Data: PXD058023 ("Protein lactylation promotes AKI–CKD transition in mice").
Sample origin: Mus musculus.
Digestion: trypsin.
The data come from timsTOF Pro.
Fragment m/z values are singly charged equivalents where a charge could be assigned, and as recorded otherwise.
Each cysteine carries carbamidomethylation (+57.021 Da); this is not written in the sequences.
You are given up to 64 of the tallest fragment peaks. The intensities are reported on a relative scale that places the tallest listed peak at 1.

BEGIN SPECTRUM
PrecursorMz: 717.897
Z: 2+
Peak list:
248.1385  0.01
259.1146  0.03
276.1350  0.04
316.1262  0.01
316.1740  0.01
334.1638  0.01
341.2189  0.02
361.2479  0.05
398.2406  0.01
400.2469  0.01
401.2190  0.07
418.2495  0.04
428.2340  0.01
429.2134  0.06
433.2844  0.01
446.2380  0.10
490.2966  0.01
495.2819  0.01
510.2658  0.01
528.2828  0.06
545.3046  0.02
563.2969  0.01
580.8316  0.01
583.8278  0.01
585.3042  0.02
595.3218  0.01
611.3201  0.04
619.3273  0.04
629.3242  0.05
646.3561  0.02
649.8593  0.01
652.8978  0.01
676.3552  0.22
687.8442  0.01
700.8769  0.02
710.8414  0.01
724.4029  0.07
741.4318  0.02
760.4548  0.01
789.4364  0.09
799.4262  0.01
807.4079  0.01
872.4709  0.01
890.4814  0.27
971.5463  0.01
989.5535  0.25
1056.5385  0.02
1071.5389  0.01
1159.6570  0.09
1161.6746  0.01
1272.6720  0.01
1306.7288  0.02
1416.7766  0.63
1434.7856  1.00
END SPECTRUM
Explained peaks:
1434.79  precursor+
890.48  y7+
989.55  y8+
676.36  y5+
446.24  b4+
789.44  y6+
1159.66  y10+
429.21  b4-NH3+
528.28  b5-NH3+
361.25  y2+
629.32  b6-NH3+
619.33  y4+
276.14  b2+
741.43  b7-H2O+
1306.73  y11+
1056.54  b10-H2O+
545.30  b5+
646.36  b6+
490.30  y3+
872.47  y7-H2O+
428.23  b4-H2O+
971.55  y8-H2O+
495.28  y8++
316.13  b3-NH3+
799.43  b8-NH3+
248.14  a2+
Call: QFGIVTIGEEK(hib)K
Est. probability: 0.90
Formula: C65H107N15O21
Calculated monoisotopic mass: 1433.7766 Da
Share of listed intensity explained: 68%
Bonds covered: 9 of 11
From protein: Neuronal membrane glycoprotein M6-a (Gpm6a, P35802)
Measured neutral mass: 1433.779 Da
Residues the ladder does not order: G3-I4, K11-K12